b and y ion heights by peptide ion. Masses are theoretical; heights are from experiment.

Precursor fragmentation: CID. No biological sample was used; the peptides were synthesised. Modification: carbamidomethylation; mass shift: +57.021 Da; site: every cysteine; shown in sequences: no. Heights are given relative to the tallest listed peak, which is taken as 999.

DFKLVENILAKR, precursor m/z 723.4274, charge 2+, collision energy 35
303.214 30 y2
374.251 90 y3
391.198 50 b3
471.790 30 y8^2
487.335 170 y4
504.282 290 b4
528.332 80 y9^2
572.324 20 b10^2
592.380 579 y10^2
600.419 70 y5
603.350 170 b5
636.372 20 b11^2
665.914 999 y11^2
714.462 440 y6
732.393 30 b6
843.505 559 y7
846.436 20 b7
942.573 789 y8
959.520 40 b8
1055.657 539 y9
1072.604 50 b9
1143.641 30 b10
1183.752 30 y10
1271.736 70 b11

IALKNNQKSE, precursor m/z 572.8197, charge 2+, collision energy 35
185.128 115 b2
235.092 154 y2
298.213 26 b3
363.187 192 y3
391.730 51 b7^2
424.217 51 y7^2
426.307 64 b4
455.777 410 b8^2
480.759 999 y8^2
491.246 128 y4
499.293 999 b9^2
516.278 474 y9^2
540.350 90 b5
605.289 51 y5
654.393 38 b6
719.332 487 y6
782.452 282 b7
847.427 320 y7
910.547 307 b8
960.511 230 y8
997.579 26 b9

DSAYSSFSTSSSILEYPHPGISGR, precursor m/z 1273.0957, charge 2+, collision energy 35
489.278 20 y5
586.331 549 y6
723.390 70 y7
758.299 20 b7
820.442 999 y8
845.331 10 b8
894.450 30 y17^2
946.379 10 b9
967.984 40 y18^2
983.506 879 y9
1011.500 50 y19^2
1033.411 10 b10
1055.016 70 y20^2
1112.548 330 y10
1114.013 10 b21^2
1136.548 80 y21^2
1172.066 90 y22^2
1207.475 20 b12
1215.582 529 y23^2
1225.632 480 y11
1320.559 20 b13
1338.716 130 y12
1425.749 170 y13
1433.643 30 b14
1512.781 160 y14
1562.686 60 b15
1599.812 210 y15
1700.860 140 y16
1725.749 80 b16
1787.892 200 y17
1934.961 40 y18
1959.861 450 b18

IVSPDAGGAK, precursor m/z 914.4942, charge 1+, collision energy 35
275.171 20 y3
300.192 20 b3
332.193 110 y4
397.245 10 b4
403.230 519 y5
518.257 110 y6
583.309 30 b6
615.310 979 y7
640.330 30 b7
697.352 50 b8
702.342 999 y8
768.389 190 b9
801.410 70 y9

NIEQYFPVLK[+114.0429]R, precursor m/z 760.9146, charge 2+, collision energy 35
228.134 50 b2
357.177 140 b3
363.735 50 y5^2
417.257 90 y2
437.269 10 y6^2
485.235 80 b4
530.341 130 y3
582.830 100 y8^2
629.409 380 y4
647.351 240 y9^2
648.299 220 b5
703.893 380 y10^2
726.462 999 y5
795.367 170 b6
873.531 440 y6
892.420 80 b7
991.488 60 b8
1036.594 270 y7
1104.572 30 b9
1164.652 250 y8
1293.695 20 y9
1346.710 70 b10

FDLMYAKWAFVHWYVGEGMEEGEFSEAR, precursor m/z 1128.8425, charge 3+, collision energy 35
369.674 40 y6^2
375.199 20 y3
376.187 90 b3
398.185 20 y7^2
435.215 30 b7^2
462.231 100 y4
462.707 10 y8^2
507.227 90 b4
527.228 60 y9^2
528.255 20 b8^2
563.773 30 b9^2
592.748 30 y10^2
609.299 150 y5
621.259 50 y11^2
637.307 70 b10^2
670.291 120 b5
685.780 70 y12^2
686.842 50 b11^2
714.291 140 y13^2
738.342 70 y6
741.328 170 b6
755.371 190 b12^2
763.825 50 y14^2
795.363 330 y7
845.357 70 y15^2
848.411 430 b13^2
869.423 110 b7
924.406 220 y8
929.942 400 b14^2
938.396 150 y16^2
979.477 579 b15^2
1006.926 559 y17^2
1007.987 380 b16^2
1053.448 500 y9
1055.502 250 b8
1056.460 300 y18^2
1072.509 559 b17^2
1101.019 529 b18^2
1165.513 230 y20^2
1166.540 270 b19^2
1184.489 130 y10
1231.061 240 b20^2
1241.510 819 y11
1258.552 460 y21^2
1273.607 160 b10
1295.582 290 b21^2
1322.600 270 y22^2
1324.093 260 b22^2
1358.118 150 y23^2
1370.553 190 y12
1372.676 430 b11
1388.614 150 b23^2
1427.574 999 y13
1439.650 599 y24^2
1462.148 80 b24^2
1505.170 110 y25^2
1505.664 220 b25^2
1509.735 280 b12
1526.643 480 y14
1561.712 70 y26^2
1570.186 50 b26^2
1605.704 120 b27^2
1619.226 30 y27^2
1689.706 310 y15
1695.814 60 b13
1858.877 30 b14
1875.785 130 y16
1957.946 50 b15

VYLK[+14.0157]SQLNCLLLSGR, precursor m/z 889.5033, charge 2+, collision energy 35
319.172 90 y3
376.223 30 b3
423.758 10 b7^2
432.257 110 y4
466.753 10 y8^2
518.334 30 b4
545.341 70 y5
560.795 50 b9^2
587.324 30 y10^2
605.366 90 b5
617.337 10 b10^2
630.840 10 y11^2
658.425 70 y6
673.879 20 b11^2
701.895 350 y12^2
730.421 50 b12^2
733.424 100 b6
758.437 619 y13^2
802.447 40 b14^2
818.455 270 y7
839.969 160 y14^2
846.508 200 b7
932.498 250 y8
960.551 60 b8
1045.582 230 y9
1120.582 30 b9
1173.641 260 y10
1233.666 50 b10
1260.673 999 y11
1346.750 110 b11
1402.783 150 y12
1459.834 80 b12
1515.868 40 y13
1546.866 30 b13
1603.888 20 b14

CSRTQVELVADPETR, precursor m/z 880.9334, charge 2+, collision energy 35
276.167 110 y2
502.262 719 y4
688.326 10 y6
861.388 30 b7
900.479 20 y8
1073.541 10 b9
1144.578 10 b10
1259.605 999 b11
1357.696 10 y12
1485.700 50 b13

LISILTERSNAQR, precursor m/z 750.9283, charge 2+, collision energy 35
227.175 159 b2
303.178 79 y2
314.207 317 b3
366.199 524 y6^2
374.215 111 y3
427.292 159 b4
430.720 63 y7^2
463.787 32 b8^2
481.244 63 y8^2
488.258 206 y4
507.303 79 b9^2
537.786 143 y9^2
540.376 79 b5
564.325 32 b10^2
575.290 936 y5
594.328 333 y10^2
637.844 444 y11^2
641.423 48 b6
663.872 63 b12^2
694.386 238 y12^2
731.391 381 y6
770.466 63 b7
860.433 79 y7
926.567 492 b8
961.481 95 y8
1013.599 127 b9
1074.565 79 y9
1127.642 238 b10
1198.679 286 b11
1274.681 48 y11
1326.738 999 b12

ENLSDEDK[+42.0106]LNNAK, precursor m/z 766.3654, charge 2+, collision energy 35
218.150 70 y2
244.093 100 b2
332.193 350 y3
357.177 150 b3
444.209 200 b4
446.236 999 y4
487.251 50 y8^2
543.751 200 b9^2
544.765 410 y9^2
559.320 739 y5
588.281 160 y10^2
600.773 220 b10^2
644.823 490 y11^2
657.794 130 b11^2
688.278 190 b6
693.313 120 b12^2
701.844 60 y12^2
729.425 410 y6
803.305 110 b7
844.452 739 y7
973.411 619 b8
1086.495 290 b9
1088.522 679 y9
1175.554 799 y10
1200.538 160 b10
1288.638 150 y11
1314.581 120 b11
1385.618 110 b12
1402.681 30 y12

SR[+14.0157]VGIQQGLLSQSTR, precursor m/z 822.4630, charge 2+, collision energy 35
258.156 20 b2
276.167 20 y2
357.224 20 b3
363.199 50 y3
414.246 60 b4
431.243 50 y8^2
477.280 40 b9^2
491.257 70 y4
495.272 20 y9^2
527.330 30 b5
533.822 20 b10^2
559.302 70 y10^2
577.338 50 b11^2
578.289 180 y5
615.844 40 y11^2
641.367 80 b12^2
644.354 110 y12^2
655.389 80 b6
684.883 70 b13^2
691.373 140 y6
693.889 70 y13^2
735.407 80 b14^2
778.947 190 y14^2
783.447 150 b7
804.457 999 y7
840.469 40 b8
861.479 190 y8
953.553 80 b9
989.537 180 y9
1066.637 200 b10
1117.596 160 y10
1153.669 90 b11
1230.680 20 y11
1281.727 70 b12
1287.702 200 y12
1368.759 80 b13
1386.770 130 y13
1469.807 70 b14

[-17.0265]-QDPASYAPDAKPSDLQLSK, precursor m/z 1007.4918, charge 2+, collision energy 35
324.119 60 b3
347.229 20 y3
395.156 100 b4
475.287 10 y4
482.188 30 b5
588.372 130 y5
612.780 10 b12^2
645.251 30 b6
649.851 70 y12^2
685.370 80 y13^2
703.398 20 y6
713.810 10 b14^2
716.289 100 b7
766.901 50 y14^2
790.430 10 y7
810.417 80 y15^2
887.483 410 y8
890.923 10 b17^2
894.462 999 y17^2
1015.578 80 y9
1086.615 390 y10
1201.642 40 y11
1298.695 619 y12
1369.732 160 y13
1426.612 120 b14
1532.796 30 y14
1667.755 20 b16
1780.839 20 b17